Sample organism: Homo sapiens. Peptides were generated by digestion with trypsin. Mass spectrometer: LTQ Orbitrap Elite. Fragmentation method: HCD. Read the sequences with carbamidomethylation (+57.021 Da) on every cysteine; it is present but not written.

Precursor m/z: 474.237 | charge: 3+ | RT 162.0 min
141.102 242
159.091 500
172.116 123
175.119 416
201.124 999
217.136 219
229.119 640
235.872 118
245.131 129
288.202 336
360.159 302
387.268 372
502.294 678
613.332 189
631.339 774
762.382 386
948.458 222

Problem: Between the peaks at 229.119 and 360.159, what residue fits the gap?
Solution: The peaks are 131.040 apart, matching methionine (M) with residue mass 131.040.

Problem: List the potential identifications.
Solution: {"DLMLWMEDVIR": "99%"}

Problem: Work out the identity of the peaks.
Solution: 175.119 y_1, 288.202 y_2, 387.268 y_3, 502.294 y_4, 631.339 y_5, 762.382 y_6, 948.458 y_7, 229.119 b_2, 360.159 b_3, 613.332 y_5-H2O, 201.124 a_2, 217.136 int. LM-CO, 245.131 int. LM, 159.091 imm. W